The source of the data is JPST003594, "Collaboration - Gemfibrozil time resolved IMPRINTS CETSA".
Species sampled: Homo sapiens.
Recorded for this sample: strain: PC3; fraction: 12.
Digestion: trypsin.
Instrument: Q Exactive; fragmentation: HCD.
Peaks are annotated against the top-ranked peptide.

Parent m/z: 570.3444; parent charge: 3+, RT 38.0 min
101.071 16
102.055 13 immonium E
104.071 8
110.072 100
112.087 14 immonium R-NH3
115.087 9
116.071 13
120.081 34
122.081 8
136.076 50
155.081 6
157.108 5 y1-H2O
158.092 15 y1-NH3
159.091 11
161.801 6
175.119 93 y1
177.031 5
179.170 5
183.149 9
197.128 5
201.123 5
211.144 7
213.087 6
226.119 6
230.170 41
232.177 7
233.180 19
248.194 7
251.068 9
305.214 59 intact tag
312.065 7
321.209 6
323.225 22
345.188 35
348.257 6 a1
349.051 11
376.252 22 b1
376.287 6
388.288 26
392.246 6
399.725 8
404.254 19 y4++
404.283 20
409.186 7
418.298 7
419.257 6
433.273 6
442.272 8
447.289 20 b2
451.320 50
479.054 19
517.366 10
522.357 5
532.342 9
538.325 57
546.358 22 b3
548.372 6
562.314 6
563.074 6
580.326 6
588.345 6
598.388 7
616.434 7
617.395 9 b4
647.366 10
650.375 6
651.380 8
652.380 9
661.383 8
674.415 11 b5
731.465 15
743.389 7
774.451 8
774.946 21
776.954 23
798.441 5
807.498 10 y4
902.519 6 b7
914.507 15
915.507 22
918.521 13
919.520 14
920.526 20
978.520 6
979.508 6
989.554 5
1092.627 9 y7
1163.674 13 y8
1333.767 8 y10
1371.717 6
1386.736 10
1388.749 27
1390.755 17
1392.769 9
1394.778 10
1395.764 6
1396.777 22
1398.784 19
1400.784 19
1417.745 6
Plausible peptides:
1) (+304.21)-AAVAGLDK(+304.21)AER (confidence 99%)
Modifications: a TMTpro tag on the N-terminus and a TMTpro tag on K8 | Calculated mass: 1708.0129 Da | Explained intensity: 24%